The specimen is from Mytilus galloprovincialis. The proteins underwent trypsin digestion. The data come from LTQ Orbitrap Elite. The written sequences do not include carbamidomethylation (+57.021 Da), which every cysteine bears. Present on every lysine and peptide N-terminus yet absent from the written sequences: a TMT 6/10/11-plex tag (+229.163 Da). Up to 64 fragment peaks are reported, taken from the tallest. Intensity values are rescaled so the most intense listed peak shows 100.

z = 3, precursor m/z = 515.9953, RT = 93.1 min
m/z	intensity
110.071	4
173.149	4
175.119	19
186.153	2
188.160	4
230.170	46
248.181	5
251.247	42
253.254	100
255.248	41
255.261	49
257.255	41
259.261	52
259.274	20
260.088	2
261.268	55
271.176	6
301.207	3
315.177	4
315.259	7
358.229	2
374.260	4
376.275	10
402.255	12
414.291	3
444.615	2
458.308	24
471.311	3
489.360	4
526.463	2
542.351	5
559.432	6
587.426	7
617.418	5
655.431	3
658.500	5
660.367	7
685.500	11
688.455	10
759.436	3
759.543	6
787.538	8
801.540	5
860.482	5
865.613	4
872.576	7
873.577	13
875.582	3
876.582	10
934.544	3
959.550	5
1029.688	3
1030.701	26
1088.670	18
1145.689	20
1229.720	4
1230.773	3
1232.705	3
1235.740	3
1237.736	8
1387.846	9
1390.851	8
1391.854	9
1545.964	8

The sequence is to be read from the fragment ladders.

Precursor m/z 515.9953 at 3+ works out to 1544.964 Da neutral mass.

Beginning at water plus a proton (19.018), read the y ions from the C-terminus:
y1 175.119: +156.101 = R
y(n) 458.308: +283.189 = a gap, left open
y(n) 660.367: +202.059 = a gap consistent with A + M, or D + S
y(n) 759.436: +99.069 = V
y(n) 860.482: +101.046 = T
y(n) 959.550: +99.068 = V
Difference between MH+ and the last y ion: 586.42 = K(+229.16) with the terminal +229.16

b ladder, read from the N-terminal end, beginning with a proton (1.007):
b1 587.426: +586.419 = K(+229.16) with the terminal +229.16
b3 787.538: +200.112 = a gap consistent with L/I + S, or T + V
b(n) 1088.670: +301.132 = a gap, left open
b(n) 1145.689: +57.019 = G
Gap from the last b ion to MH+ - H2O: 382.27 = a gap, left open

Given the precursor mass, the b ion at 1145.689 and the y ion at 175.119 break bonds that are 226.17 apart: possibly L/I + L/I

Combined: KVTV{202.059}G{226.17}R. These steps give only the mass of each gap.

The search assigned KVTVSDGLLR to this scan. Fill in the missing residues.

202.059 = SD (calculated 202.059)
226.17 = LL (calculated 226.168)
Total: 1544.966 Da calculated, 1544.964 Da from the precursor.

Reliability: high, 99%
Assigned peaks:
230.170	cleaved tag
458.308	y4
1145.689	b7
175.119	y1
1088.670	b6
787.538	b3
1545.964	precursor
660.367	y6
587.426	b1
559.432	a1
759.543	a3
271.176	y2-NH3
658.500	a2
860.482	y8
959.550	y9
759.436	y7